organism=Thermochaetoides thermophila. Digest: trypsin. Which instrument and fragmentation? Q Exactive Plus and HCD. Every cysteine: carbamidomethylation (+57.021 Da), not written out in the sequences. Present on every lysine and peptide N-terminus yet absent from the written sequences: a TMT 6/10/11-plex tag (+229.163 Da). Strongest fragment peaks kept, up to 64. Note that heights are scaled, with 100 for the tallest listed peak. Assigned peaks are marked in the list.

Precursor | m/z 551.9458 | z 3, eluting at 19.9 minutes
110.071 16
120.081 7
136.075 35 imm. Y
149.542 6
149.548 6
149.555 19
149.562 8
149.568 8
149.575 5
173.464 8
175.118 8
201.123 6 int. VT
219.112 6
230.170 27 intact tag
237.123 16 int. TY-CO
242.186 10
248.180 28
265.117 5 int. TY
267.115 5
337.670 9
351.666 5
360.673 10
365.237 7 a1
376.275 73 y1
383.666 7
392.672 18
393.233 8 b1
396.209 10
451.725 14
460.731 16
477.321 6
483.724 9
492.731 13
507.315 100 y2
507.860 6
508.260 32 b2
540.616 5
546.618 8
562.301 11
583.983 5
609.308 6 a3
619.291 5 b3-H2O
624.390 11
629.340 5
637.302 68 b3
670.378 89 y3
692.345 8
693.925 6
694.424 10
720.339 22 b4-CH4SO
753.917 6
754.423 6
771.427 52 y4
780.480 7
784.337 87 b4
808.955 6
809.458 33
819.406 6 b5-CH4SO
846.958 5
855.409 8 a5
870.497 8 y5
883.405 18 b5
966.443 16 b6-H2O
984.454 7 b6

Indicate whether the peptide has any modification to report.
Yes, it carries oxidation on M4.

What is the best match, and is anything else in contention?
YDEM[Oxidation]VTYMK
Reliability: confident, 99%
Alternatives: -

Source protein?
14-3-3 domain-containing protein (CTHT_0054160, G0SBN0, Chaetomium thermophilum), residues 21 to 29.

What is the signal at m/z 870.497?
Ion y5 is the peak at m/z 870.497: the last 5 residues (VTYMK), charge 1+.

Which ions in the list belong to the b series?
b1, b2, b3, b4, b5 and b6.

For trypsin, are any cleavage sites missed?
Zero missed sites.